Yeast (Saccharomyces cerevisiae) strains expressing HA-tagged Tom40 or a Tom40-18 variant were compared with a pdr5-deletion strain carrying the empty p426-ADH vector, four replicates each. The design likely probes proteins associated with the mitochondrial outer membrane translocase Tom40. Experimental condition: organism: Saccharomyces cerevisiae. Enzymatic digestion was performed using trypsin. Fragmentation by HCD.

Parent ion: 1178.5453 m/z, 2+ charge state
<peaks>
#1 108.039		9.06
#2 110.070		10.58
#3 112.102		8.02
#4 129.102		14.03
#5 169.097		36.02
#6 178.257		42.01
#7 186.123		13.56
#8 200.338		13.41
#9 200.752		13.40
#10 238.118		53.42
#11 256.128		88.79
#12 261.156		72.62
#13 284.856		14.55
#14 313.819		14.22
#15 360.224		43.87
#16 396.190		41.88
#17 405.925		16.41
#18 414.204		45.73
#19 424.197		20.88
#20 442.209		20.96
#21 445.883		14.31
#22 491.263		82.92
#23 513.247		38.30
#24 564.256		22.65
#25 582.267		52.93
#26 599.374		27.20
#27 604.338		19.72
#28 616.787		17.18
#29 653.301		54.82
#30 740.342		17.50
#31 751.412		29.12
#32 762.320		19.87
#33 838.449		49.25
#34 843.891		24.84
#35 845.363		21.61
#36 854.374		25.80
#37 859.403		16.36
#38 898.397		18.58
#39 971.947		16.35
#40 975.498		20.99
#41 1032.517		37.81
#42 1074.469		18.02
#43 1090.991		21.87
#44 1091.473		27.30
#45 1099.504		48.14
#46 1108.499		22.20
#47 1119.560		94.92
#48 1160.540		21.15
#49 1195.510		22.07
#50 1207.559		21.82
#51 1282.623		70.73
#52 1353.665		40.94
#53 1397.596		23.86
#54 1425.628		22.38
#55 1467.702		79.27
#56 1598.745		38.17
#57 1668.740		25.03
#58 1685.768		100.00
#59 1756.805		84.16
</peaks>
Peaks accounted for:
261.156  y2+
360.224  y3+
491.263  y4+
604.338  y5+
751.412  y6+
838.449  y7+
975.498  y8+
1032.517  y9+
1119.560  y10+
1282.623  y11+
1353.665  y12+
1467.702  y13+
1598.745  y14+
1685.768  y15+
1756.805  y16+
971.947  y17++
1099.504  y20++
256.128  b3+
414.204  b5+
1074.469  b11+
129.102  y1-H2O+
1668.740  y15-NH3+
1090.991  y20-NH3++
238.118  b3-H2O+
396.190  b5-H2O+
582.267  b6-H2O+
653.301  b7-H2O+
740.342  b8-H2O+
169.097  internal PA
442.209  internal PASW
513.247  internal PASWA
110.070  imm. H
Likeliest peptide: GTPASWASMNAYSGHSFIMVNK (almost certain)
Chemical formula: C104H154N28O31S2
Calculated mass: 2355.0776 Da
Precursor mass error: -0.7 ppm
Intensity explained: 73%
Precursor neutral mass: 2355.076 Da
Order not fixed by the main ion series: G1-T2, A4-S5, N21-K22